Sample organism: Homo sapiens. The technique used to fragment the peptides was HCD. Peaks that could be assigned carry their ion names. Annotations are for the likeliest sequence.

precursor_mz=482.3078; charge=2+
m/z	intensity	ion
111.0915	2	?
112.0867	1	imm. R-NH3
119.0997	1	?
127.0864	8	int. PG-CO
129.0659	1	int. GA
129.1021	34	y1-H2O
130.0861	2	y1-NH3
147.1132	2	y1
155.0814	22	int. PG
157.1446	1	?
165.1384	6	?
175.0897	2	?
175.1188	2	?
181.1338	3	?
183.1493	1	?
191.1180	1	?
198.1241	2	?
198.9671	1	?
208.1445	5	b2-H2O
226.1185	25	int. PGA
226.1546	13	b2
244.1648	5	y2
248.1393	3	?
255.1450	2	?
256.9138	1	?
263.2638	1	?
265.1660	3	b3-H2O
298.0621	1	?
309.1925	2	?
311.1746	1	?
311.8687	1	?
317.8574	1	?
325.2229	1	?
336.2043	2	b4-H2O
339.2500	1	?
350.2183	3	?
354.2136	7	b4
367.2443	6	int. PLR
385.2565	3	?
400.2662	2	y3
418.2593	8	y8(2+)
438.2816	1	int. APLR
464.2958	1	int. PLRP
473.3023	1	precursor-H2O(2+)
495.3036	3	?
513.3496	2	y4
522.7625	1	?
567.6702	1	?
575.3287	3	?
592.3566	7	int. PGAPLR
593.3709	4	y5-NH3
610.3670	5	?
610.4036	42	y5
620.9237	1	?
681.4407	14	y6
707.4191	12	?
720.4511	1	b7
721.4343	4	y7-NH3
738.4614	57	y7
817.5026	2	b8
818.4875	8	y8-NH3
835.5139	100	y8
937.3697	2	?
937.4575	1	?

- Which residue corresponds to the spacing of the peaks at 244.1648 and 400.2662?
  Observed 156.1014, residue mass 156.1011, matched to arginine (R).

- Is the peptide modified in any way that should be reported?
  None to report.

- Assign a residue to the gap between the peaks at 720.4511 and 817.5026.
  Spacing 97.0515 -> proline (P), residue mass 97.0528.

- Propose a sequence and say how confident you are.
  KPGAPLRPK
Confidence: 99%